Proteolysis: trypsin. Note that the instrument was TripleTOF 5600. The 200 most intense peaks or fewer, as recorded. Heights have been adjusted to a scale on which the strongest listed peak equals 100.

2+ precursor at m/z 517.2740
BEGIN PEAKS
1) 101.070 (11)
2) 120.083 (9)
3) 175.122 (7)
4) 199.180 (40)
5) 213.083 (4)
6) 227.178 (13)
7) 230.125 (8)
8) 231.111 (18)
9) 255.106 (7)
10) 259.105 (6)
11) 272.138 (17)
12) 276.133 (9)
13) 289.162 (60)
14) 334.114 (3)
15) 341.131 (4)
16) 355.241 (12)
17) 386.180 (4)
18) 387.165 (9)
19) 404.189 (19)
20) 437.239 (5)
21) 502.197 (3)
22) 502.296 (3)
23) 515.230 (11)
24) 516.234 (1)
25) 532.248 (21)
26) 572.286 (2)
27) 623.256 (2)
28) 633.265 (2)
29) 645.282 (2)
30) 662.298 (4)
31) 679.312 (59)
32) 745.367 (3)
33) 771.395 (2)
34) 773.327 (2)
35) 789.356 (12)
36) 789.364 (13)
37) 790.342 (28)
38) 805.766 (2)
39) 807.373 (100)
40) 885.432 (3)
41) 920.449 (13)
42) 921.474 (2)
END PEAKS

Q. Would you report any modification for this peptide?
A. Modifications to report: none.

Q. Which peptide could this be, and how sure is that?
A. IIQFQDNR (secure)

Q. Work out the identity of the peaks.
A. 101.070 Imm-Q; 120.083 Imm-F; 175.122 y1; 199.180 a2; 227.178 b2; 272.138 y2-NH3; 276.133 QF internal; 289.162 y2; 355.241 b3; 386.180 y3-H2O; 387.165 y3-NH3; 404.189 y3; 502.296 b4; 515.230 y4-NH3; 516.234 y4-NH3 M+1; 532.248 y4; 662.298 y5-NH3; 679.312 y5; 789.364 y6-H2O; 790.342 y6-NH3; 807.373 y6; 920.449 y7